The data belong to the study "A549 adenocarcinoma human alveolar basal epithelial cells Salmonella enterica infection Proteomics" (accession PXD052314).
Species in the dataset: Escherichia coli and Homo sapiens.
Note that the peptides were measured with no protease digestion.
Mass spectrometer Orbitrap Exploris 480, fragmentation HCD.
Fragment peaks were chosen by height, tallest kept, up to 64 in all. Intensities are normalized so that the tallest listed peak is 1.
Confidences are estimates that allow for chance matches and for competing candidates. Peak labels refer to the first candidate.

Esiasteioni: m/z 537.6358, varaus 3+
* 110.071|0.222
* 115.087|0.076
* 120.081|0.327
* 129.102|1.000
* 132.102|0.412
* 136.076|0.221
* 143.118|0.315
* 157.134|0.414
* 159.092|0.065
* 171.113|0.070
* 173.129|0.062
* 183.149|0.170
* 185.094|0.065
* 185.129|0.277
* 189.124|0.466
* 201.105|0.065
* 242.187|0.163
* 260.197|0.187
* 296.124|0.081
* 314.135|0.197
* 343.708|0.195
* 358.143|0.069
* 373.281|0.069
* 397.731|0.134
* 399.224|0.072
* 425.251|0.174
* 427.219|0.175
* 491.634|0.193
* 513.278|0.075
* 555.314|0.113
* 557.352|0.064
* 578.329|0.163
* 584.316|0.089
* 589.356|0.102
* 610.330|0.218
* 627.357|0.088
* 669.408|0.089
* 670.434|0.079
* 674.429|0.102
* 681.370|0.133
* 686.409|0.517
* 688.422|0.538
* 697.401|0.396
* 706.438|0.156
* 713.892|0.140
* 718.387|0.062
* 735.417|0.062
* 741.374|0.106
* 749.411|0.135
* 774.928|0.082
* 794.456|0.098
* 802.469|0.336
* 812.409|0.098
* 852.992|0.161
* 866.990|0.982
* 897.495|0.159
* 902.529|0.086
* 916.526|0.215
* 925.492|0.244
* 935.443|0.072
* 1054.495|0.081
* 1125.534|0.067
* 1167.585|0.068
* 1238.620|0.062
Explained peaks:
132.10 y1
157.13 a2
185.13 b2
242.19 y2-18
260.20 y2
296.12 internal-PSE-18
314.14 internal-PSE
343.71 y6^2
358.14 internal-EPM
373.28 y3
397.73 b8^2
427.22 internal-PSEL
555.31 internal-PSELK
589.36 y5
669.41 a7
686.41 y6
697.40 b7
713.89 y13^2
749.41 y14^2
794.46 b8
897.50 a9
925.49 b9
1238.62 b12
Call: LAGLRGEPMPSELKL
Est. probability: 0.99
Other contenders: none in contention
Chemical formula: C71H123N19O21S
Precursor mass error: -0.4 ppm
Intensity explained: 36%
Bond coverage: 9 of 14
Species: Homo sapiens
Observed mass: 1609.886 Da
Order not fixed by the main ion series: G3-E7, S11-E12